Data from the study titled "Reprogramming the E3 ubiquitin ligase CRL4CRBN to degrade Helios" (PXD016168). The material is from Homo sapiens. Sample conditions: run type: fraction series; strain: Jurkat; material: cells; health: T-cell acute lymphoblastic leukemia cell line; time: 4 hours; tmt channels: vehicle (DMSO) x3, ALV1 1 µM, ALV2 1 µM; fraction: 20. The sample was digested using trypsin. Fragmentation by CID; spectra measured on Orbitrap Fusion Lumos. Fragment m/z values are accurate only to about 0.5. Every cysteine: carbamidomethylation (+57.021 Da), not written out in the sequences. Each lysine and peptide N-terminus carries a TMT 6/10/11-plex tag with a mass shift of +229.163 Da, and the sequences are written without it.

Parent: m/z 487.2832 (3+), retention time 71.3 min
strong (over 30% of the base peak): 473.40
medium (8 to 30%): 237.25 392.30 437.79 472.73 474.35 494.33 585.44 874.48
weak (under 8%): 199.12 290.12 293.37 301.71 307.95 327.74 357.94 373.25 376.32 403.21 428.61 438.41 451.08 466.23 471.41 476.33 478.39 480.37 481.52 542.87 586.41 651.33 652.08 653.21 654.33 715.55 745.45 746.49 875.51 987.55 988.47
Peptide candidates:
- NQLCEIPK [99%]
PTMs: only the fixed ones
Molecular formula: C58[13C]8H112N14[15N]2O18S
Theoretical neutral mass: 1458.8270 Da
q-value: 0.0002
Source protein: Leucine-rich repeat-containing protein 40 (LRRC40, Q9H9A6)
Organism: Homo sapiens
Precursor neutral mass: 1458.828 Da
Annotated peaks: 473.40: y2+, 874.48: b5+, 494.33: b6++, 437.79: b5++, 237.25: y2++, 585.44: b3+, 474.35: y2+ 13C, 987.55: b6+, 373.25: b4++, 376.32: y1+, 293.37: b3++, 745.45: b4+, 746.49: b4+ 13C